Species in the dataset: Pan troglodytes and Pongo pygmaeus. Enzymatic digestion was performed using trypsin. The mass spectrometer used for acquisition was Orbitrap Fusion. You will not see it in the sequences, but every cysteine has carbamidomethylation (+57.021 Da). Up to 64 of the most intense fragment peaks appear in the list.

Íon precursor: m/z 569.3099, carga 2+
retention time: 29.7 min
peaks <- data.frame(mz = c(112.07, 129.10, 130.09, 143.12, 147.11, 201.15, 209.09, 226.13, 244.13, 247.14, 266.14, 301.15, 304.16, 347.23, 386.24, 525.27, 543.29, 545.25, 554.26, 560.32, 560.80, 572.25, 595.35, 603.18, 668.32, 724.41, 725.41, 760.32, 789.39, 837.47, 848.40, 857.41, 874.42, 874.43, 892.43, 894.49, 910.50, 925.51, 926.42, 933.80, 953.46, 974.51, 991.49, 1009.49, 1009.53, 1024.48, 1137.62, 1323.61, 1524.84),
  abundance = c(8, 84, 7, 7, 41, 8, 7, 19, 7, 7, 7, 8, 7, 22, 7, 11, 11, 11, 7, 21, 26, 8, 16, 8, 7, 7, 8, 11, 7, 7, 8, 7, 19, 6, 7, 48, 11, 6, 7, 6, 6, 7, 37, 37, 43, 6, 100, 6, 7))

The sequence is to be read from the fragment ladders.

Given a precursor m/z of 569.3099 and a charge of 2+, the neutral mass equals 1136.605 Da.

The y ladder begins at 19.018 (water plus a proton) and is read from the C-terminus:
y1 147.11: +128.09 = K
y3 347.23: +200.12 = perhaps L/I + S, or T + V (order unknown)
y5 595.35: +248.12 = perhaps F + T (order unknown)
y7 837.47: +242.12 = perhaps E + L/I, or K + N, or N + Q (order unknown)
y8 894.49: +57.02 = G
y9 1009.53: +115.04 = D
From the final y ion to the full peptide (MH+): 128.08 = K

The b ladder begins at 1.007 (a proton) and is read from the N-terminus:
b2 244.13: +243.12 = perhaps D + K, or R + S (order unknown)
b3 301.15: +57.02 = G
b5 543.29: +242.14 = perhaps E + L/I, or K + N (order unknown)
b ion 892.43: +349.14 = perhaps W + Y (order unknown)
b ion 991.49: +99.06 = V
Gap from the last b ion to MH+ - H2O: 128.11 = K

b 892.43 plus y 347.23 differs from the neutral mass plus two protons by 101.04 = T

Partial sequence: KDG[242.14 Da][248.12 Da]TVK.

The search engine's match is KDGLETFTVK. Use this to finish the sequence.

242.14: LE, 242.127 by calculation
248.12: TF, 248.116 by calculation
Whole peptide: calculated 1136.608 Da, measured 1136.605.

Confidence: very strong
Identified fragments: 147.11: y1 +K; 347.23: y3 +TV; 595.35: y5 +TF; 837.47: y7 +LE; 894.49: y8 +G; 1009.53: y9 +D; 244.13: b2 +KD; 301.15: b3 +G; 543.29: b5 +LE; 892.43: b8 +TFT; 991.49: b9 +V; 129.10: y1-H2O; 525.27: b5-H2O; 874.43: b8-H2O; 560.80: precursor-NH3++; 1137.62: precursor